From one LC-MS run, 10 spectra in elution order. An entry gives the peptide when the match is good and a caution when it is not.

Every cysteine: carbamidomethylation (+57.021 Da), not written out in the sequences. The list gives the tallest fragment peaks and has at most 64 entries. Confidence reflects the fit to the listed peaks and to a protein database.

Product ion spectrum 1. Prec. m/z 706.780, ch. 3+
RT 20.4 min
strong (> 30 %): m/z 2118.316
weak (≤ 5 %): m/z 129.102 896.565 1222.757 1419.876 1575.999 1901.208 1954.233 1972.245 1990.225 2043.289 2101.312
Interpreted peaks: 1222.757 y13, 1575.999 y16 +PKK, 1990.225 y21, 896.565 b9, 1419.876 b15, 1901.208 b19, 1972.245 b20 +A, 2043.289 b21 +A, 1954.233 b20-H2O, 2118.316 parent
Top hit: KAGGTKPKKPVGAAKKPKKAAG, fairly confident, 90%
Share of listed intensity explained: 95%; Backbone bonds with an ion: 7 of 21; Protein: Histone H1.2 (H1-2, P16403); Protein positions: 122-143; Organism: Homo sapiens

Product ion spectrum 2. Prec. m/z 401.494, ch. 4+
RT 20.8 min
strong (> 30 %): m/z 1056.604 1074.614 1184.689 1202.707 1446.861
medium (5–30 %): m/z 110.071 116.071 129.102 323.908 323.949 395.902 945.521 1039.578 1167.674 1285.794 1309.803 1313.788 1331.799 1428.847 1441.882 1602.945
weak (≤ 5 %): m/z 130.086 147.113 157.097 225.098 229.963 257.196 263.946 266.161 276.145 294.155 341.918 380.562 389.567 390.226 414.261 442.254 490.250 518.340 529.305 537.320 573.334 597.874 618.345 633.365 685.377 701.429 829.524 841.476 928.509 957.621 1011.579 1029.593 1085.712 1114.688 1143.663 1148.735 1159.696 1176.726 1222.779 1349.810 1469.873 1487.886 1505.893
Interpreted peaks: 116.071 y1 +P, 573.334 y5, 701.429 y6 +K, 829.524 y7 +K, 957.621 y8 +K, 1085.712 y9 +K, 1222.779 y10 +H, 1309.803 y11 +S, 1446.861 y12 +H, 157.097 b2 +GV, 294.155 b3 +H, 1487.886 b13, 1428.847 y12-H2O, 276.145 b3-H2O, 1469.873 b13-H2O, 129.102 a2, 266.161 a3, 1602.945 parent, 490.250 int(HSHK), 110.071 immonium H
Top hit: GVHSHKKKKIRTSP, confident, 99%
Share of listed intensity explained: 28%; Backbone bonds with an ion: 9 of 13; Protein: Large ribosomal subunit protein uL23 (RPL23A, P62750); Protein positions: 31-44; Organism: Homo sapiens

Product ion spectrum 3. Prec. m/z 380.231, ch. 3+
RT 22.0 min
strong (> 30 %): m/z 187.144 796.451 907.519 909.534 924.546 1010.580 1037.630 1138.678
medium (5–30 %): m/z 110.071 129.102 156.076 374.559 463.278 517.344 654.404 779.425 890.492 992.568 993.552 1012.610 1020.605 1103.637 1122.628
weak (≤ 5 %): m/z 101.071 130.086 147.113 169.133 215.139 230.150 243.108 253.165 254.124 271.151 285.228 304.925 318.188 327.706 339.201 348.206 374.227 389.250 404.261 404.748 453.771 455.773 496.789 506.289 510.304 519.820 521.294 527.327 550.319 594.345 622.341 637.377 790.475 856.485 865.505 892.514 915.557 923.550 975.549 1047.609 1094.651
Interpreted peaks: 147.113 y1 +K, 404.261 y3 +RT, 517.344 y4 +L, 654.404 y5 +H, 327.706 y5(2+), 924.546 y7 +NR, 1037.630 y8 +L, 215.139 b2 +TL, 622.341 b5 +NRH, 992.568 b8 +LRT, 496.789 b8(2+), 129.102 y1-H2O, 130.086 y1-NH3, 230.150 y2-H2O, 637.377 y5-NH3, 907.519 y7-NH3, 453.771 y7-H2O(2+), 1020.605 y8-NH3, 975.549 b8-NH3, 187.144 a2, 594.345 a5, 374.227 parent-H2O(3+), 374.559 parent-NH3(3+), 1138.678 parent, 271.151 int(NR), 521.294 int(LNRH), 110.071 immonium H
Top hit: TLNRHLRTK, fairly confident, 95%
Share of listed intensity explained: 63%; Backbone bonds with an ion: 6 of 8; Protein: Transcription factor E4F1 (E4F1, Q66K89); Protein positions: 589-597; Organism: Homo sapiens

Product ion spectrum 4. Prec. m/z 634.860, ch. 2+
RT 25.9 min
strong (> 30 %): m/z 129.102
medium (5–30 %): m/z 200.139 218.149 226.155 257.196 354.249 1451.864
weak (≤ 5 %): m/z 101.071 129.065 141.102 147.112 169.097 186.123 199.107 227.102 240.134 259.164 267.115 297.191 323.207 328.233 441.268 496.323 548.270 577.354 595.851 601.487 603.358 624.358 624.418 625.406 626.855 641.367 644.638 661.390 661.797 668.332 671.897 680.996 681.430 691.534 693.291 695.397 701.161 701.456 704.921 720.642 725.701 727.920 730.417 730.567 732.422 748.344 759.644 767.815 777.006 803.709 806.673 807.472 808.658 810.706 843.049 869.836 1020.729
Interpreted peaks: none made
Top hit: no peptide assigned

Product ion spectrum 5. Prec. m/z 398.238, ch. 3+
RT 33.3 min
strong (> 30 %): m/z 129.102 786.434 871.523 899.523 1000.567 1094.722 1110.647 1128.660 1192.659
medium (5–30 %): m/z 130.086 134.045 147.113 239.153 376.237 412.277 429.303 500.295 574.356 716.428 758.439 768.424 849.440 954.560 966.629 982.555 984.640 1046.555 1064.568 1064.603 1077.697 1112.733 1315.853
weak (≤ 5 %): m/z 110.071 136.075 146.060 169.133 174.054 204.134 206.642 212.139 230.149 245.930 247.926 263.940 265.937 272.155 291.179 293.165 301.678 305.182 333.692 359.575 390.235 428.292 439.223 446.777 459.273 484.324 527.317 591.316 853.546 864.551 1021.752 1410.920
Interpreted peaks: none made
Top hit: no confident match

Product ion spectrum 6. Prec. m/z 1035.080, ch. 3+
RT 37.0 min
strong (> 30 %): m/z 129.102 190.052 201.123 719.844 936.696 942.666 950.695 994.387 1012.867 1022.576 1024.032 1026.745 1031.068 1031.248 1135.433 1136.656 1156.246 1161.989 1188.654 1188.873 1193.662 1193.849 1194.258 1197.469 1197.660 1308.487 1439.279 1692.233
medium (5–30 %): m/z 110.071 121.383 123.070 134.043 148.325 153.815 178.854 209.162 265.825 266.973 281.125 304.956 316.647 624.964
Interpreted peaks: none made
Top hit: no confident match

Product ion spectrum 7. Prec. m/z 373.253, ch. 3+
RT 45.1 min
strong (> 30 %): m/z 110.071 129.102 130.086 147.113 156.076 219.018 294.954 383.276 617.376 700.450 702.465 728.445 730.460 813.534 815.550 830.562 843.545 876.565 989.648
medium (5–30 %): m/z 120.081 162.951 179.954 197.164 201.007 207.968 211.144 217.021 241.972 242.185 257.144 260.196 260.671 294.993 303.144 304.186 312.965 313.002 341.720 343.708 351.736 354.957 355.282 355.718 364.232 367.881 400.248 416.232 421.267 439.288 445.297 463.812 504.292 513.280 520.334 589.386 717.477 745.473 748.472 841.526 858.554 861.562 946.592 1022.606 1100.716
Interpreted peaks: 147.113 y1 +K, 260.196 y2 +L, 876.565 y7, 989.648 y8 +I, 242.185 b2 +KI, 745.473 b6, 858.554 b7 +L, 129.102 y1-H2O, 130.086 y1-NH3, 728.445 b6-NH3, 364.232 b6-H2O(2+), 841.526 b7-NH3, 421.267 b7-NH3(2+), 717.477 a6, 830.562 a7, 504.292 int(IRSF), 120.081 immonium F
Top hit: KIIRSFLLK, fairly confident, 95%
Share of listed intensity explained: 36%; Backbone bonds with an ion: 5 of 8; Protein: Patatin-like phospholipase domain-containing protein 2 (PNPLA2, Q96AD5); Protein positions: 92-100; Organism: Homo sapiens
Probable second peptide in the scan: RLLHSPLFH, 3+, precursor 373.89. Ions: 156.076 y1, 303.144 y2, 383.276 b3, 416.232 y3, 513.280 y4, 520.334 b4

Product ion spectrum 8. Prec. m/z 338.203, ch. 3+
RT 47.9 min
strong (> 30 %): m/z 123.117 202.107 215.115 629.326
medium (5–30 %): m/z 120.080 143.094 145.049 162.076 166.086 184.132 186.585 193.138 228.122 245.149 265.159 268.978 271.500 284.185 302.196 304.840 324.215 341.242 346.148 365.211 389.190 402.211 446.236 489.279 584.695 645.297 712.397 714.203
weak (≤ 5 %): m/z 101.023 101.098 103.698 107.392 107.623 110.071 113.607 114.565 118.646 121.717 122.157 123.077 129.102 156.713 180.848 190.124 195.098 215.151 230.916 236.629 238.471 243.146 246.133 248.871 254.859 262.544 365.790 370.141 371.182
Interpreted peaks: none made
Top hit: no peptide assigned

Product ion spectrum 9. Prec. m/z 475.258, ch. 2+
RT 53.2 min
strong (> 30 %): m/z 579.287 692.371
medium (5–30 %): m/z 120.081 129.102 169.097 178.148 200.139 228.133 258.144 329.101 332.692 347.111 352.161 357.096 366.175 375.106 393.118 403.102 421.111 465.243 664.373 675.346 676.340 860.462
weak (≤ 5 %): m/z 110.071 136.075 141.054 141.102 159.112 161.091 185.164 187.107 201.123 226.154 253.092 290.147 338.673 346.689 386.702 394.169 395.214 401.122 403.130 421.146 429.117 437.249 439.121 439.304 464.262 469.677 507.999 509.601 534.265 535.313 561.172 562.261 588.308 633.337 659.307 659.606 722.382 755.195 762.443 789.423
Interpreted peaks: 161.091 y2 +AA, 258.144 y3 +P, 722.382 y7, 228.133 b2 +NI, 464.262 b4 +VH, 579.287 b5 +D, 290.147 b5(2+), 692.371 b6 +L, 346.689 b6(2+), 789.423 b7 +P, 395.214 b7(2+), 860.462 b8 +A, 562.261 b5-NH3, 675.346 b6-NH3, 386.702 b7-NH3(2+), 200.139 a2, 664.373 a6, 141.102 int(PA-CO), 169.097 int(PA), 253.092 int(HD), 352.161 int(VHD), 366.175 int(HDL), 465.243 int(IVHD), 110.071 immonium H
Top hit: NIVHDLPAA, fairly confident, 90%
Share of listed intensity explained: 57%; Backbone bonds with an ion: 6 of 8; Protein: Proteasome assembly chaperone 1 (PSMG1, O95456); Protein positions: 210-218; Organism: Homo sapiens

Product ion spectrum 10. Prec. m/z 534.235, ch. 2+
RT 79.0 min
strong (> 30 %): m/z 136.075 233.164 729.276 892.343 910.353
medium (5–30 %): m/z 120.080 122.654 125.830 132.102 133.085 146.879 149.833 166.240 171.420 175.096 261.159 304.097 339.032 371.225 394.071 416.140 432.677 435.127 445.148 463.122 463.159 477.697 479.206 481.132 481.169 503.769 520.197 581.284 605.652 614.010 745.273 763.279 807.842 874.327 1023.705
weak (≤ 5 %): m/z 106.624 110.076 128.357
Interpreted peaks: none made
Top hit: none found

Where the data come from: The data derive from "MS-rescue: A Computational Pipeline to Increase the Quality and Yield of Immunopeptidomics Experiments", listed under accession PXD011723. This one is from Homo sapiens. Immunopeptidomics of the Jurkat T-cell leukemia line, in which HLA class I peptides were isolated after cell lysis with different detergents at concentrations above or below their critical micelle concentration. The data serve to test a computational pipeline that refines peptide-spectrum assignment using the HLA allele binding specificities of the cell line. Take into account that no protease digestion was applied to these peptides. Data were collected on Orbitrap Fusion Lumos.